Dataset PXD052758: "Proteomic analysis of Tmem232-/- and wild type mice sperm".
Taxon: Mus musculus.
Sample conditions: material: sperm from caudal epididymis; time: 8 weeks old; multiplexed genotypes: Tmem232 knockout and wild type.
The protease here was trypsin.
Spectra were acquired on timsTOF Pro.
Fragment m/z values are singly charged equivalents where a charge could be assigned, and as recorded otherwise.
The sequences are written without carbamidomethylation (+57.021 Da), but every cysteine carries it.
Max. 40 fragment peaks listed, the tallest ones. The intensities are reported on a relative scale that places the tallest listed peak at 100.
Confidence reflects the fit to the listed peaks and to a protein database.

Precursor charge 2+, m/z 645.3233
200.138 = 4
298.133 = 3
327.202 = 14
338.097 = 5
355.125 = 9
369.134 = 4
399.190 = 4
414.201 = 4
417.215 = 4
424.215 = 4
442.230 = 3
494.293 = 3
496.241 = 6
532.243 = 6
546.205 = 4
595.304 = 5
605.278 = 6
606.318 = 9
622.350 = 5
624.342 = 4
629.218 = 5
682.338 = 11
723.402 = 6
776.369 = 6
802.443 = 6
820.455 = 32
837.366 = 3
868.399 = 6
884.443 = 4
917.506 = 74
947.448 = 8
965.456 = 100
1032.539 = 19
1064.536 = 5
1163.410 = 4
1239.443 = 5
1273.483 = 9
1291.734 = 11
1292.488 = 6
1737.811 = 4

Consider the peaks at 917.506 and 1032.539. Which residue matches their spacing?
A residue mass of 115.027, that of aspartate (D), matches the observed gap of 115.033.

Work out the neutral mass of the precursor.
Multiplying (m/z − 1.00728) by 2 gives a neutral mass of 1288.632 Da.

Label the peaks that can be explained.
y8+ at 917.51; y7+ at 820.46; y9+ at 1032.54; b3-H2O+ at 355.13; y7-H2O+ at 802.44; y6+ at 723.40; y5+ at 622.35; internal PPTQ at 424.22; y4+ at 494.29

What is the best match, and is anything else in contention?
EQDPPTQSIFK - 99%